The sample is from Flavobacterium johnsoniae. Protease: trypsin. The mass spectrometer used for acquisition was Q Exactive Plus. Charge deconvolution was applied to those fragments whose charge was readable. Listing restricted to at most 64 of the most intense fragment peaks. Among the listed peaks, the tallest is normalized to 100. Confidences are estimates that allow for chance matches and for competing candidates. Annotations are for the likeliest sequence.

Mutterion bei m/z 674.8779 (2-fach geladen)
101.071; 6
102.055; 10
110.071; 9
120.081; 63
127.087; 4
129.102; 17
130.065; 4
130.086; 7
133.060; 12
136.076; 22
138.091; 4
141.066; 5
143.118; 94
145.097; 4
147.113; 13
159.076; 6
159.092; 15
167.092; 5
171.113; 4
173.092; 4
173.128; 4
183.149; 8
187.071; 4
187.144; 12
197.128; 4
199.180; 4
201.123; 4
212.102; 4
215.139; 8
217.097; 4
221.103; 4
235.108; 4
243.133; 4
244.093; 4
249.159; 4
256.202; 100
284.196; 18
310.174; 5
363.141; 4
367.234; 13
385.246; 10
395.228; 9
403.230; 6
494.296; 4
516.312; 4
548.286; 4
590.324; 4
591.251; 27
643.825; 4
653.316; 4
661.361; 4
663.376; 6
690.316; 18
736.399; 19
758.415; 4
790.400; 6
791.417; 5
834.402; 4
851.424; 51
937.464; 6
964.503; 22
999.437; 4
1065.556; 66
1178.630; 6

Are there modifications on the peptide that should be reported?
Yes. Modification(s): carbamidomethylation on the N-terminus.

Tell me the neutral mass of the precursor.
Neutral mass: 1347.741 Da; formula: (m/z − 1.00728) × 2.

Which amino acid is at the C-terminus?
Lysine, written K.

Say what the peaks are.
mz,ion
147.113,y1 +K
395.228,y3 +TF
494.296,y4 +V
736.399,y7 +GGQ
851.424,y8 +D
964.503,y9 +L
1065.556,y10 +T
1178.630,y11 +L
171.113,b1 +(cam)-L
284.196,b2 +L
385.246,b3 +T
129.102,y1-H2O
130.086,y1-NH3
661.361,y6-H2O
834.402,y8-NH3
367.234,b3-H2O
143.118,a1
256.202,a2
173.128,internal VT-CO
187.144,internal LT-CO
197.128,internal LT-H2O
201.123,internal VT
215.139,internal LT
101.071,immonium Q
120.081,immonium F

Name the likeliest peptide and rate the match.
(cam)-LLTLDGGQVTFK
Probability correct: 0.85

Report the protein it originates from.
Alkyl hydroperoxide reductase/ Thiol specific antioxidant/ Mal allergen (Fjoh_3503, A5FE43), residues 33 to 44.

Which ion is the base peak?
The annotation at m/z 256.202 is a2, which stands for the first 2 residues (LL), charge 1+, minus CO.

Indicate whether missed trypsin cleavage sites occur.
No missed sites.